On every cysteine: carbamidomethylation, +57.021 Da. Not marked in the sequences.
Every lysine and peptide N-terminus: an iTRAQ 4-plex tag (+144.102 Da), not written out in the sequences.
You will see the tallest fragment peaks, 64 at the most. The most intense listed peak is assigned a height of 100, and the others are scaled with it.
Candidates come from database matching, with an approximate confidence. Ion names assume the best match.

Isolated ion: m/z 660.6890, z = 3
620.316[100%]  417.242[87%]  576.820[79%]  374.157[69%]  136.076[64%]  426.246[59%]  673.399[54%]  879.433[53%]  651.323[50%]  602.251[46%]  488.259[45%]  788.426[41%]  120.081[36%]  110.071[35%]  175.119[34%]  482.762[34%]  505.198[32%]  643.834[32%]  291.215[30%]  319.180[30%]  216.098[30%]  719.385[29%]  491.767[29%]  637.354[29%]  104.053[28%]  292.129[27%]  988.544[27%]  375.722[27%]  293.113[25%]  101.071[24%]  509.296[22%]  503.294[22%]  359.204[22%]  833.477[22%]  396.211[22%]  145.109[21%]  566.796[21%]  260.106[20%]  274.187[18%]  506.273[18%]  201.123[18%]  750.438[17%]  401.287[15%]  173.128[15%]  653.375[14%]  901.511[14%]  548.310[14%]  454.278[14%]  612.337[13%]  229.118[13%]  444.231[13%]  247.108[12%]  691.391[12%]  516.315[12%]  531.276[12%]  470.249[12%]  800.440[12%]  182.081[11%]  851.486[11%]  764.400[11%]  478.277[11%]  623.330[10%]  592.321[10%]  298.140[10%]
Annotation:
m/z 175.119: y1
m/z 503.294: y4
m/z 673.399: y6
m/z 788.426: y7
m/z 901.511: y8
m/z 988.544: y9
m/z 488.259: b4
m/z 651.323: b5
m/z 764.400: b6
m/z 879.433: b7
m/z 470.249: b4-H2O
m/z 623.330: a5
m/z 101.071: immonium Q
m/z 136.076: immonium Y
m/z 145.109: cleaved tag
Putative peptide: GNTAYLDISLDGLSIQR
Conf.: high
Modified residues: only the fixed ones; Formula: C83[13C]3H142N23[15N]O29; Calculated mass: 1979.0446 Da; Precursor mass error: +0.3 ppm; Intensity explained: 27%; Bond coverage: 10 of 16; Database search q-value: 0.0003; Neutral mass: 1979.045 Da; Order not fixed by the main ion series: G1-A4, G12-L13, S14-Q16

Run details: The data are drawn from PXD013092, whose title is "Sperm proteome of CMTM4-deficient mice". Organism of origin: Mus musculus. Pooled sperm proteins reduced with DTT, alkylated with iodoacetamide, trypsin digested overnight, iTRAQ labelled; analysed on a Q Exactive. Sample details: material: sperm; itraq mix: Cmtm4 knockout and wild type. Protease used: trypsin. MS used: Q Exactive.